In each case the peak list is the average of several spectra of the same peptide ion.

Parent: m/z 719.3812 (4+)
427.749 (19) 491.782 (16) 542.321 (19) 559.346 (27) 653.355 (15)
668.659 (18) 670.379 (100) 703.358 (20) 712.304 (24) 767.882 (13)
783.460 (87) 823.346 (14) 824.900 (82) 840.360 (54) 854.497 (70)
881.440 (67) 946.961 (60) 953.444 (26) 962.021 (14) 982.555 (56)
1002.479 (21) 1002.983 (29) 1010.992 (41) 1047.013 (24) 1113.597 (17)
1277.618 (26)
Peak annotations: 712.304 = y6+, 840.360 = y7+, 953.444 = y8+, 1277.618 = y11+, 703.358 = y12++, 767.882 = y13++, 824.900 = y14++, 881.440 = y15++, 946.961 = y16++, 1010.992 = y17++, 542.321 = b5+, 670.379 = b6+, 783.460 = b7+, 854.497 = b8+, 427.749 = b8++, 982.555 = b9+, 491.782 = b9++, 1113.597 = b10+, 1002.479 = y17-NH3++, 653.355 = b6-NH3+, 1002.983 = y17-NH3++ isotope
Candidates, best first:
1. KLTQAQLAQMINEKPQVIQEYESGK (very high, 99%)
Modifications: none
Elemental formula: C125H208N34O41S
Calculated monoisotopic mass: 2873.4957 Da
Explained intensity: 90%
Backbone bonds with an ion: 13 of 24
Order taken from the database: K1-A5, P15-V17, E20-K25

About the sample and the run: The sample is from Zea mays. Fragmentation technique: CID.